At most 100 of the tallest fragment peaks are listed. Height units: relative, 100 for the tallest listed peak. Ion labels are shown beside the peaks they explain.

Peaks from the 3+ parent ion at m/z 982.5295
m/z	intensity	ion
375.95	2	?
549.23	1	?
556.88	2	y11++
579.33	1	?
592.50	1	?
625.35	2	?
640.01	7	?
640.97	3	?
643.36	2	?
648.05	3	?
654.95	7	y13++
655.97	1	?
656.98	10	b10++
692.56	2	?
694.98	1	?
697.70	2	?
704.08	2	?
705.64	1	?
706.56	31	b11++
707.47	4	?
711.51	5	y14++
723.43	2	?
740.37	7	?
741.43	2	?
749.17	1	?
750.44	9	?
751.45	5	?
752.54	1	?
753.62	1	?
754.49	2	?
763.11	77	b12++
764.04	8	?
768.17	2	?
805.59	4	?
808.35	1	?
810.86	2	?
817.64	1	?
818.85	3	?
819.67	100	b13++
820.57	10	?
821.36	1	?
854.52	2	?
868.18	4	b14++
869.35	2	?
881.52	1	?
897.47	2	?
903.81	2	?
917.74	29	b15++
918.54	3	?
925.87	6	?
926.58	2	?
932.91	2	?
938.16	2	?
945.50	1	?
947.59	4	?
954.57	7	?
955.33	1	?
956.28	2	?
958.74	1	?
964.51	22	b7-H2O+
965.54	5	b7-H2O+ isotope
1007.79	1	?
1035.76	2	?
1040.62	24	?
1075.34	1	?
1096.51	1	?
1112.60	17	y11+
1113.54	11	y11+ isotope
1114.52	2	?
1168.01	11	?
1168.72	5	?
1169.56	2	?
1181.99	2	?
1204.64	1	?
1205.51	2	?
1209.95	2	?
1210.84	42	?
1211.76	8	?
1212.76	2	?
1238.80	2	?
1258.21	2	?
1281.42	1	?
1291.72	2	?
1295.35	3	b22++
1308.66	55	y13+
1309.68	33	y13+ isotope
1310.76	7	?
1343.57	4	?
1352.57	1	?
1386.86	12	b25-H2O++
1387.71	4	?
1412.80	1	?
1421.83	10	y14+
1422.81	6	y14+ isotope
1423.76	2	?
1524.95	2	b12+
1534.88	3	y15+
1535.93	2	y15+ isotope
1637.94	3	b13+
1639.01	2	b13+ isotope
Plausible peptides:
  [TMTpro]-HIADLAGNSEVILPVPAFNVINGGSH [secure, 99%]
Modifications: a TMTpro tag on the N-terminus
Molecular formula: C126[13C]7H210N34[15N]2O39
Error: -2.2 ppm
Intensity explained: 62%
Cleavages seen: 7 of 25
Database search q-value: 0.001
Source protein: Alpha-enolase (ENO1, P06733)
Position in protein: 133-158
Species: Homo sapiens
Observed mass: 2944.567 Da
Order not shown by the fragments: H1-E10, P16-N22, G23-H26

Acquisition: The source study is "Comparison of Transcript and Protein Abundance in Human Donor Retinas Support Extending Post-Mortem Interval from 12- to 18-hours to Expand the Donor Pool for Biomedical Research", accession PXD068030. Organism: Homo sapiens. Recorded for this sample: material: retina (macular punch inferior to fovea); mixed in multiplex: post-mortem interval 12 h and 18 h, 7 donors; fraction: high pH fraction 30% acetonitrile. Proteolysis was carried out with trypsin. Mass spectrometer: Orbitrap Eclipse. Fragmentation method: CID. Low-resolution MS/MS; allow 0.5 m/z on fragment masses.